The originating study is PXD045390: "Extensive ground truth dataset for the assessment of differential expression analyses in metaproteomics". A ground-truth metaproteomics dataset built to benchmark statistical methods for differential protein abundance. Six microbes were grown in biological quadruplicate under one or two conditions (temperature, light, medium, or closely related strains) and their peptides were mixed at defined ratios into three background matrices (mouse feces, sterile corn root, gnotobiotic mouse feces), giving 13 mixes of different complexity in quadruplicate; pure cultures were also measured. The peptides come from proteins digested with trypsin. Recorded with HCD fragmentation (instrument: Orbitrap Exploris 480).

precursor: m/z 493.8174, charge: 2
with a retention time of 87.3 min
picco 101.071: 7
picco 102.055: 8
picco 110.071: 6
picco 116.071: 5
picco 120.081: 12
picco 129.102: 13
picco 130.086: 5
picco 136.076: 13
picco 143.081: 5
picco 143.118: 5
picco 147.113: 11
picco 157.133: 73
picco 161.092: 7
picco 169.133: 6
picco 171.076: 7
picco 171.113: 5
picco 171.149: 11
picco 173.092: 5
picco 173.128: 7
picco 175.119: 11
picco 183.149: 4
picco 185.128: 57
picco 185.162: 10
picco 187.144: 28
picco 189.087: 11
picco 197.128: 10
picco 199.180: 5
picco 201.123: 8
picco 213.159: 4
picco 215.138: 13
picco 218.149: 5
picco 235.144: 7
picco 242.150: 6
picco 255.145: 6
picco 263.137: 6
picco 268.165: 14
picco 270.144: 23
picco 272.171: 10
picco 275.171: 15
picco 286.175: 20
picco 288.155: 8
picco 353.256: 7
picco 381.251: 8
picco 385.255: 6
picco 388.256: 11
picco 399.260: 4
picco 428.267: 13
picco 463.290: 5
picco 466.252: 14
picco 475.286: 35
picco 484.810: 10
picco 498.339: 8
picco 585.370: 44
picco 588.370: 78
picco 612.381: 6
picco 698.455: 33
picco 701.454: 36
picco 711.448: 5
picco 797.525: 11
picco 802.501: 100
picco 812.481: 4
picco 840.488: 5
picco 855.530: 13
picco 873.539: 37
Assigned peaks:
147.113: y1
218.149: y2
275.171: y3
388.256: y4
475.286: y5
588.370: y6
701.454: y7
802.501: y8
873.539: y9
185.128: b2
286.175: b3
399.260: b4
129.102: y1-H2O
130.086: y1-NH3
201.123: y2-NH3
855.530: y9-H2O
428.267: y9-H2O++
268.165: b3-H2O
381.251: b4-H2O
157.133: a2
484.810: parent-H2O++
143.118: internal LG-CO
171.113: internal LG
173.092: internal AT
187.144: internal TL-CO
197.128: internal TL-H2O
215.138: internal TL
242.150: internal LGA
Best match: LATLLSLGAK (prob. 99%)
Mods: none
Chemical formula: C45H83N11O13
Calculated monoisotopic mass: 985.6172 Da
Precursor mass error: +3.1 ppm
Matched intensity: 65%
Bond coverage: 9 of 9
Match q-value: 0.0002
Precursor neutral mass: 985.620 Da
Order not fixed by the main ion series: none
Further peaks fit a co-eluting peptide: STVISLIPR (2+), giving y1 175.119, b2 189.087, y2 272.171, b3 288.155, y3 385.255, y4 498.339, y5 585.370, y6 698.455, y7 797.525